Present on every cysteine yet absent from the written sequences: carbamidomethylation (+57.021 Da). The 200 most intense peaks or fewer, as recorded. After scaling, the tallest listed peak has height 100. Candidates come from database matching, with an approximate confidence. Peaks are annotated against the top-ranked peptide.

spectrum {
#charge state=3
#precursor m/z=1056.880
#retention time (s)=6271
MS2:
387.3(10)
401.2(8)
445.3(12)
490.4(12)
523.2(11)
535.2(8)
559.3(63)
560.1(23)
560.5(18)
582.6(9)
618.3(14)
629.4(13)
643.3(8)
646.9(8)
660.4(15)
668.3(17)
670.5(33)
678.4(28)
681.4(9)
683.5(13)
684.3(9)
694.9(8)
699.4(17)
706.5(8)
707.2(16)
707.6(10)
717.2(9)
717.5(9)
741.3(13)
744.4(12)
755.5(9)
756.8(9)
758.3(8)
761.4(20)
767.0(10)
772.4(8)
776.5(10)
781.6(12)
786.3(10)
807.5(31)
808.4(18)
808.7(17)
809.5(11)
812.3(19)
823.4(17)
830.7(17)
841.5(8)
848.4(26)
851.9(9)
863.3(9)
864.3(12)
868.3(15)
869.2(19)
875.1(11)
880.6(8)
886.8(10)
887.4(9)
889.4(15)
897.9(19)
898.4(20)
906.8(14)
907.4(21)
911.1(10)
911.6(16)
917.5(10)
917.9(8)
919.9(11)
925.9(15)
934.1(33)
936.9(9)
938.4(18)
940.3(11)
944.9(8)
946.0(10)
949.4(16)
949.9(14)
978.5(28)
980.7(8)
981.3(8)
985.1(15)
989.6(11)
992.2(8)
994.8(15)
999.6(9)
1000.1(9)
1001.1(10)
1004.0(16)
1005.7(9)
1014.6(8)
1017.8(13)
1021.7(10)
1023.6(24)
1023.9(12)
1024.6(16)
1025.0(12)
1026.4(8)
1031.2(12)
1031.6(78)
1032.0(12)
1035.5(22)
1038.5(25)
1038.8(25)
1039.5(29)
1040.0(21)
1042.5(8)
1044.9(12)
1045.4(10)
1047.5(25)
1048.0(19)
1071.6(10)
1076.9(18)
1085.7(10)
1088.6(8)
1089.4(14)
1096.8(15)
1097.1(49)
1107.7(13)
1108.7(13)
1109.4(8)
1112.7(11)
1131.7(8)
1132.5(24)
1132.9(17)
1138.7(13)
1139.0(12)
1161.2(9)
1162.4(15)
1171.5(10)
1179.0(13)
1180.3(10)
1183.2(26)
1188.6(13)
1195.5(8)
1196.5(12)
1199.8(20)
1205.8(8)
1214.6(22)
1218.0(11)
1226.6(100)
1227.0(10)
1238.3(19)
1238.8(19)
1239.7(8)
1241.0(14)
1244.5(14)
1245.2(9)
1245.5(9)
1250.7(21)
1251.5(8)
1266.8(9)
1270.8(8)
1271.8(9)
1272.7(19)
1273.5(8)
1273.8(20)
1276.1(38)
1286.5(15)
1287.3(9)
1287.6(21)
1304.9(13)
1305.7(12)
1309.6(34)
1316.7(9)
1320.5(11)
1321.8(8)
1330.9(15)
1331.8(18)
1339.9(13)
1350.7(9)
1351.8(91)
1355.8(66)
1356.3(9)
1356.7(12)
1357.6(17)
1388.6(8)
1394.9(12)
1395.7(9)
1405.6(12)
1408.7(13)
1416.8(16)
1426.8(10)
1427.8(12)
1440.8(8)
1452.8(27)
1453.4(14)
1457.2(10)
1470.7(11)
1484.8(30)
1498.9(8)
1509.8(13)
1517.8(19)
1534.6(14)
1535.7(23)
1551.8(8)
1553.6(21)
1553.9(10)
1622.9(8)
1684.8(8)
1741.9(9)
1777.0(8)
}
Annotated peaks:
670.5,y6
741.3,y7 +A
911.6,y9 +VA
1355.8,y13
1484.8,y14 +E
1276.1,y24^2
490.4,b4
618.3,b5 +K
1684.8,b15
812.3,b7 or y8
Candidate: M[Oxidation]LQTKPPQIGDAQM[Oxidation]LEPTVFVAAPAVLDR, 0.90
Chemical formula: C140H230N36O43S2
Bond coverage: 7 of 28
Protein: AMP-dependent synthetase/ligase domain-containing protein (AB1Y20_002949, A0AB34JAL9)
Species: Prymnesium parvum
Order not shown by the fragments: M1-T4, P6-L15, P17-F20, V21-A22, P24-R29

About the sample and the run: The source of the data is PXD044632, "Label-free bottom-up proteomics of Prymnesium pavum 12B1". The sample under study is from Prymnesium parvum. Sample conditions: strain: 12B1; material: lyophilized cell pellet; extract: tryptic peptides (urea/SDS lysate). The digest was prepared with trypsin. Mass spectrometer: Orbitrap Fusion. Fragmentation method: CID. Expect fragment mass errors of up to 0.5 m/z.